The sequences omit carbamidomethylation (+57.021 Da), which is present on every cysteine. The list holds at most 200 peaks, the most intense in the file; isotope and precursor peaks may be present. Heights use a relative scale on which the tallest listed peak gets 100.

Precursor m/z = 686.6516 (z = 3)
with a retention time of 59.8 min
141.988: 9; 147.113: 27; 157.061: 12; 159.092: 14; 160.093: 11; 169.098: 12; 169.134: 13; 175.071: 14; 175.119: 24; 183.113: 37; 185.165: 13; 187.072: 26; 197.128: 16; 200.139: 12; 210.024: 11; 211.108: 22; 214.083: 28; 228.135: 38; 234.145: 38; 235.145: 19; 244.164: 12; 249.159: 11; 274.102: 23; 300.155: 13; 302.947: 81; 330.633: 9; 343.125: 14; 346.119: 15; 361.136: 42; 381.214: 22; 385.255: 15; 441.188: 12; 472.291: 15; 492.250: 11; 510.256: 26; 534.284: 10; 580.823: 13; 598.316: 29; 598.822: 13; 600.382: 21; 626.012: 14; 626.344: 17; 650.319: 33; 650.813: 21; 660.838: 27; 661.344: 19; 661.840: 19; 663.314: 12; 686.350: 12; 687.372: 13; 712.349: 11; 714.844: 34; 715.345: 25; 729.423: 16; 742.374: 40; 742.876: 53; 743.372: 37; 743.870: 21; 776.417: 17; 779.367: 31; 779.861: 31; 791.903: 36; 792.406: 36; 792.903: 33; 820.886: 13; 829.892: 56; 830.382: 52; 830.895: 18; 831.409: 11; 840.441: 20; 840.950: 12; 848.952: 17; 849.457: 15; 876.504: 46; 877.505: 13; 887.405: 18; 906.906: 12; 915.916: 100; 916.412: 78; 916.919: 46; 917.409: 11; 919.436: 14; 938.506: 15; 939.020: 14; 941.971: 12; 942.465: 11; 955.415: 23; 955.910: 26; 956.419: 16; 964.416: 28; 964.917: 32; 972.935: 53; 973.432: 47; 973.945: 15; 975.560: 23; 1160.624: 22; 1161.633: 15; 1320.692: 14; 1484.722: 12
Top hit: LNGDTEEGFNRLSDEFSK (99%)
Mods: none
Monoisotopic mass: 2056.9338 Da
Error: -0.4 ppm
Share of listed intensity explained: 35%
Backbone bonds with an ion: 11 of 17
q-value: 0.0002
Protein: ATP-dependent RNA helicase DDX50 (DDX50, Q9BQ39)
Position in protein: 70-87
Organism: Homo sapiens
Precursor neutral mass: 2056.933 Da
Peak assignments:
915.916	y16++
916.412	y16++ 13C
829.892	y14++
972.935	y17++
973.432	y17++ 13C
916.919	y16++ 13C2
228.135	b2
234.145	y2
714.844	y12++
650.319	y11++
964.917	y17-NH3++ 13C
779.367	y13++
964.416	y17-NH3++
147.113	y1
510.256	y4
715.345	y12++ 13C
274.102	int GDT
381.214	y3
211.108	b2-NH3
887.405	y15++
820.886	y14-H2O++
200.139	a2
906.906	y16-H2O++
492.250	y4-H2O
Probably mixed in: SSGEIVYCGQVFEKSPLR, 3+, precursor 686.01. Ions: b2 175.071, y1 175.119, b4 361.136, y3 385.255, y4 472.291, y5 600.382, y6 729.423, y8 975.560

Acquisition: Taxonomy: Homo sapiens. The sample: strain: HEK293; material: cells; extract: FLAG immunoprecipitation. Digestion enzyme: trypsin. Mass spectrometer: Q Exactive HF. Fragmentation method: HCD.